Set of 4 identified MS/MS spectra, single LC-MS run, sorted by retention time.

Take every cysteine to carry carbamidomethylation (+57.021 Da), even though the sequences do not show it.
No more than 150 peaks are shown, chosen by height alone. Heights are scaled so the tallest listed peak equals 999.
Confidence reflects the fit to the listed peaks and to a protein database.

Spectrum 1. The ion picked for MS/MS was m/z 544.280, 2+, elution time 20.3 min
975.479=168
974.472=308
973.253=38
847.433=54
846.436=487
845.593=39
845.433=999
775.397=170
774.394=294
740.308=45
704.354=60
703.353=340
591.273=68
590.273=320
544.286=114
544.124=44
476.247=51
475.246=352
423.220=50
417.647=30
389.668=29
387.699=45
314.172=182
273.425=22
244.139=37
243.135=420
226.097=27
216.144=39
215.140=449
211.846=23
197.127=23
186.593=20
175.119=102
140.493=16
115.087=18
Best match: IEAALDYHR
Chance of being right: 0.90
Backbone bonds with an ion: 7 of 8 | Protein's organism: Homo sapiens
Identified fragments: y1 175.119; y3 475.246; y4 590.273; y5 703.353; y6 774.394; y6++ 387.699; y7 845.433; y7++ 423.220; y8 974.472; b2 243.135; b3 314.172; a2 215.140; precursor++ 544.286; a2 isotope 216.144; b2 isotope 244.139; y3 isotope 476.247; y4 isotope 591.273; y5 isotope 704.354; y6 isotope 775.397; y7 isotope 846.436; y7 2nd isotope 847.433; y8 isotope 975.479

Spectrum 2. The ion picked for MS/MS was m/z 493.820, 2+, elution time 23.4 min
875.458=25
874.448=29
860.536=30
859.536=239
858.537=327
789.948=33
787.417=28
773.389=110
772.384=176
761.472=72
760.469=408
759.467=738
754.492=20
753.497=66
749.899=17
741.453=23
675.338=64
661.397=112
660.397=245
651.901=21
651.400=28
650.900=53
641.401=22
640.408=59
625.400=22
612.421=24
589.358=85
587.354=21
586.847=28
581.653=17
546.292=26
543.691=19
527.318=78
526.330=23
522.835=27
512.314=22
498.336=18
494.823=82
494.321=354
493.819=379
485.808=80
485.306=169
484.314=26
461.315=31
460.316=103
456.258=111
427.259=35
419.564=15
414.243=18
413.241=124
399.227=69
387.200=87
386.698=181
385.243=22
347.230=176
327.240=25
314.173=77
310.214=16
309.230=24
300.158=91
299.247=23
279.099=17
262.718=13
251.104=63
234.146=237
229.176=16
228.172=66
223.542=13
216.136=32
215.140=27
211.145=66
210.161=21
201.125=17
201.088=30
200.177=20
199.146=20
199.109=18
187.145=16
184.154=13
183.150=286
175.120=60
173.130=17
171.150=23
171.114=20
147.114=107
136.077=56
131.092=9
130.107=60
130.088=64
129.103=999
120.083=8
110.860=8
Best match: KVVAEILSK
Chance of being right: 0.99
Backbone bonds with an ion: 8 of 8 | Protein's organism: Homo sapiens
Identified fragments: y1 147.114; y2 234.146; y3 347.230; y4 460.316; y5 589.358; y6 660.397; y7 759.467; y8 858.537; b2 228.172; b3 327.240; b5 527.318; b6 640.408; b7 753.497; y1-H2O 129.103; y1-NH3 130.088; y2-H2O 216.136; y7-H2O 741.453; b2-H2O 210.161; b2-NH3 211.145; b3-H2O 309.230; b3-NH3 310.214; a2 200.177; a3 299.247; precursor-NH3++ 485.306; precursor++ 493.819; int VA 171.114; int VV-CO 171.150; int LS-CO 173.130; int VV 199.146; int AE 201.088; int LS 201.125; int VAE 300.158; int AEI 314.173; int VVAE 399.227; int VAEI 413.241; int AEIL 427.259; y1-H2O isotope 130.107; y1-NH3 isotope 131.092; b2 isotope 229.176; int VAEI isotope 414.243; y4 isotope 461.315; precursor-NH3++ isotope 485.808; precursor++ isotope 494.321; precursor++ 2nd isotope 494.823; y6 isotope 661.397; y7 isotope 760.469; y7 2nd isotope 761.472; y8 isotope 859.536; y8 2nd isotope 860.536

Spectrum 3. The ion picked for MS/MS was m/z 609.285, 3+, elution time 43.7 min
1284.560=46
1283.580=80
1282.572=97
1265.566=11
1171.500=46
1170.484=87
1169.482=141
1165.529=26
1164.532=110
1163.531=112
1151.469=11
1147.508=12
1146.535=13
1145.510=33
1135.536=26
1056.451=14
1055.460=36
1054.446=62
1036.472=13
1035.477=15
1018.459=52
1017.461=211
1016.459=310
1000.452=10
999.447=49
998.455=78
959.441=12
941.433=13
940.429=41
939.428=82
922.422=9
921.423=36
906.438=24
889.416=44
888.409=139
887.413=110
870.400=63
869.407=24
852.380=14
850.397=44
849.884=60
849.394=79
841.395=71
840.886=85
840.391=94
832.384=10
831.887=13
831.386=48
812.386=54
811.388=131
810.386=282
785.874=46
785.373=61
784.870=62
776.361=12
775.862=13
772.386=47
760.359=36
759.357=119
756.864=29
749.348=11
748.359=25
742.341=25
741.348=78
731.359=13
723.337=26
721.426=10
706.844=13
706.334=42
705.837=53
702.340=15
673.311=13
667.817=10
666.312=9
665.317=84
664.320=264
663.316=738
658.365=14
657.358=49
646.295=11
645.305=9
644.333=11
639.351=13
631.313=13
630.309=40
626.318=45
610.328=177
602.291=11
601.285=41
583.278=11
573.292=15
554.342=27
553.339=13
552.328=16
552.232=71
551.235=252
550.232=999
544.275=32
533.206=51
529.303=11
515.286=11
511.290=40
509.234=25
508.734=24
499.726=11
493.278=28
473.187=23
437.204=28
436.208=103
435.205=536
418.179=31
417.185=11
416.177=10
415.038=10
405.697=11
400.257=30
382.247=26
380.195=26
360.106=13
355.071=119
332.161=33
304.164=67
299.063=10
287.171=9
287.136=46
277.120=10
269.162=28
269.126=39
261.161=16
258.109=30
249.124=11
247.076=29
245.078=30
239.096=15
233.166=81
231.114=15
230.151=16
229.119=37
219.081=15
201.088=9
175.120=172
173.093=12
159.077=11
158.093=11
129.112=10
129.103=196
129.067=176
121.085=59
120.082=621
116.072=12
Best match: GAEGTKLDDEFLDMER
Chance of being right: 0.99
Backbone bonds with an ion: 13 of 15 | Protein's organism: Homo sapiens
Identified fragments: y1 175.120; y2 304.164; y3 435.205; y4 550.232; y5 663.316; y5++ 332.161; y6 810.386; y6++ 405.697; y7 939.428; y8 1054.446; y9 1169.482; y10 1282.572; y11++ 705.837; y13++ 784.870; y14++ 849.394; b2 129.067; b3 258.109; b5 416.177; b6 544.275; b7 657.358; b8 772.386; b9 887.413; b10 1016.459; b10++ 508.734; b11 1163.531; y1-NH3 158.093; y2-NH3 287.136; y3-NH3 418.179; y4-NH3 533.206; y5-H2O 645.305; y5-NH3 646.295; y7-H2O 921.423; y9-H2O 1151.469; y13-H2O++ 775.862; y14-H2O++ 840.391; b7-H2O 639.351; b9-H2O 869.407; b10-H2O 998.455; b10-H2O++ 499.726; b11-H2O 1145.510; a11 1135.536; int GT 159.077; int AE-CO 173.093; int AE 201.088; int DM-CO 219.081; int LD 229.119; int TK 230.151; int FL-CO 233.166; int DE 245.078; int DM 247.076; int EF-CO 249.124; int FL 261.161; int GTK-H2O 269.162; int EF 277.120; int GTK 287.171; int DDE 360.106; int GTKL 400.257; int LDDE 473.187; imm. F 120.082; imm. F isotope 121.085; y3 isotope 436.208; b10++ isotope 509.234; y4 isotope 551.235; b7 isotope 658.365; y5 isotope 664.320; y11++ isotope 706.334; y13-H2O++ isotope 776.361; y13++ isotope 785.373; y13++ 2nd isotope 785.874; y6 isotope 811.388; y6 2nd isotope 812.386; y14-H2O++ isotope 840.886; y14-H2O++ 2nd isotope 841.395; y7-H2O isotope 922.422; y7 isotope 940.429; y7 2nd isotope 941.433; b10 isotope 1017.461; b10 2nd isotope 1018.459; b11 isotope 1164.532; b11 2nd isotope 1165.529; y9 isotope 1170.484; y10 isotope 1283.580

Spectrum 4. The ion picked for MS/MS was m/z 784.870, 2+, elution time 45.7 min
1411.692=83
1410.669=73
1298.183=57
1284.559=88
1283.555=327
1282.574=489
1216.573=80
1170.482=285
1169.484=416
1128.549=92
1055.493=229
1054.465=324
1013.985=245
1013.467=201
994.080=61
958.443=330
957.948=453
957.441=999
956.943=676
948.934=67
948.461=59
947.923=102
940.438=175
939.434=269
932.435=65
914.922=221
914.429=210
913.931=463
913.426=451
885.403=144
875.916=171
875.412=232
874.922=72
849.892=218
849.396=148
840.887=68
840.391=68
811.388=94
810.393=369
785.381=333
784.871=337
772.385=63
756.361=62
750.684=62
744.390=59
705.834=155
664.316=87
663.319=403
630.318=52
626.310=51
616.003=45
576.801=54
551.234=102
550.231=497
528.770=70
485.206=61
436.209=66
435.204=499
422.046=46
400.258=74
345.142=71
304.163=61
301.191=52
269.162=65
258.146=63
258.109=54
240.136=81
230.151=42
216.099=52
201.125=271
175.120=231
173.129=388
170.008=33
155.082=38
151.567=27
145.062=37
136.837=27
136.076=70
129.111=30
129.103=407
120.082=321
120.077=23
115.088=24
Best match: GTKLDDEFLDMER
Chance of being right: 0.99
Backbone bonds with an ion: 12 of 12 | Protein's organism: Homo sapiens
Identified fragments: y1 175.120; y2 304.163; y3 435.204; y4 550.231; y5 663.319; y6 810.393; y7 939.434; y8 1054.465; y9 1169.484; y10 1282.574; y11 1410.669; y11++ 705.834; y12++ 756.361; b4 400.258; b6 630.318; b3-H2O 269.162; precursor++ 784.871; imm. F 120.082; y3 isotope 436.209; y4 isotope 551.234; y7 isotope 940.438; y9 isotope 1170.482

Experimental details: The sample originates from Homo sapiens. How were the ions fragmented? By HCD.